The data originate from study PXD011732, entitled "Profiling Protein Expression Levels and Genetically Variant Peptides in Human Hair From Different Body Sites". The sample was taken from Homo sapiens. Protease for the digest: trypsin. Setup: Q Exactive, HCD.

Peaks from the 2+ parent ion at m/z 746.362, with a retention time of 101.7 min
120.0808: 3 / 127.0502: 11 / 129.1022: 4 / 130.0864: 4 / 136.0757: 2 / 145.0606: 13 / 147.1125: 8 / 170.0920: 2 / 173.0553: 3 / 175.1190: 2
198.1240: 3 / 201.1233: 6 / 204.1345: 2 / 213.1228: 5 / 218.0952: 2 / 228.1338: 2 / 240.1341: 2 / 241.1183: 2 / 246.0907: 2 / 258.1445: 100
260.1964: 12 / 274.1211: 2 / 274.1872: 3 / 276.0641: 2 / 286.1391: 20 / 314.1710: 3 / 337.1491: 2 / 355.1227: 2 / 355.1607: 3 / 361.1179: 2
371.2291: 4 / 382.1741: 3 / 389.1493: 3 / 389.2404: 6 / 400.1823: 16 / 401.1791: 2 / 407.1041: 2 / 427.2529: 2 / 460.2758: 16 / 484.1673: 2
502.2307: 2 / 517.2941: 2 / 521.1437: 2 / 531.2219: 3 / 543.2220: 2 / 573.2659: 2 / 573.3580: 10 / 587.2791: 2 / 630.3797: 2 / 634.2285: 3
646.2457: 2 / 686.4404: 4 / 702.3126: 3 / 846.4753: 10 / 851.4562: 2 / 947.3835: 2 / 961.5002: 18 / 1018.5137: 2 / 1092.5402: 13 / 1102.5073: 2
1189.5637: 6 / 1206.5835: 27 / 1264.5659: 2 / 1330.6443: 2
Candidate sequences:
* [Carbamidomethyl]-DLNMDC[Carbamidomethyl]IIAEIK	moderate
* D[Carbamidomethyl]LNMDC[Carbamidomethyl]IIAEIK	very low
Neutral mass: 1490.709 Da
Matched peaks (first sequence):
y1 147.1125
y2 260.1964
y3 389.2404
y4 460.2758
y5 573.3580
y6 686.4404
y7 846.4753
y8 961.5002
y9 1092.5402
y10 1206.5835
b1 173.0553
b2 286.1391
b3 400.1823
b4 531.2219
b5 646.2457
y1-H2O 129.1022
y1-NH3 130.0864
y3-H2O 371.2291
y10-NH3 1189.5637
b3-H2O 382.1741
a1 145.0606
a2 258.1445
internal NM-CO 218.0952
internal LN 228.1338
internal NM 246.0907
internal C[Carbamidomethyl]I 274.1211
internal DC[Carbamidomethyl] 276.0641
internal IAE 314.1710
internal NMD 361.1179
internal DC[Carbamidomethyl]I 389.1493
internal MDC[Carbamidomethyl] 407.1041
internal IIAE 427.2529
internal DC[Carbamidomethyl]II 502.2307
internal NMDC[Carbamidomethyl] 521.1437